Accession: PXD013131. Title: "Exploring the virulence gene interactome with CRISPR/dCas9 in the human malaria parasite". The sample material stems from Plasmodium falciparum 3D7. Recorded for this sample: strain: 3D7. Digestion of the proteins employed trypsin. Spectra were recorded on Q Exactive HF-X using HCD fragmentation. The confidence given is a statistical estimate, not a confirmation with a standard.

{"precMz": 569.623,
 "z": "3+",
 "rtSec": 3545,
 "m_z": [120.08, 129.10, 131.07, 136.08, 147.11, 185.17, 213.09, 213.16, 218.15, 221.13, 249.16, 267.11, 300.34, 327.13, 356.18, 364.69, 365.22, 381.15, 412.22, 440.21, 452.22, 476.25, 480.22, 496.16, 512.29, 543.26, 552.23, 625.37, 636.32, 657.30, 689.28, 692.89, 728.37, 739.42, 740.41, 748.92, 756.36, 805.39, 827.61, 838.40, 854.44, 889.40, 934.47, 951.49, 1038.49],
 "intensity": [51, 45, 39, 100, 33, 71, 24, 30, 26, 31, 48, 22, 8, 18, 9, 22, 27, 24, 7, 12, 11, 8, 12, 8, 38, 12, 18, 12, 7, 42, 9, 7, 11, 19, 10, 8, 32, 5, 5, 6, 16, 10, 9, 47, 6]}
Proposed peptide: YIEHNVPDNLFFAK, probability 99%
Modified residues: none
Molecular formula: C81H115N19O22
Monoisotopic mass: 1705.8464 Da
Cleavages seen: 10 of 13
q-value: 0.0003
Species: Plasmodium falciparum
Neutral mass: 1705.847 Da
Interpreted peaks: F immonium at 120.08, y1-H2O+ at 129.10, Y immonium at 136.08, y1+ at 147.11, int(PD) at 213.09, y2+ at 218.15, a2+ at 249.16, int(EH) at 267.11, int(PDN) at 327.13, y3+ at 365.22, int(EHN) at 381.15, int(PDNL) at 440.21, y8++ at 476.25, int(EHNV) at 480.22, y4+ at 512.29, b4+ at 543.26, y5+ at 625.37, b5+ at 657.30, a6+ at 728.37, y6+ at 739.42, b6+ at 756.36, y7+ at 854.44, y8-NH3+ at 934.47, y8+ at 951.49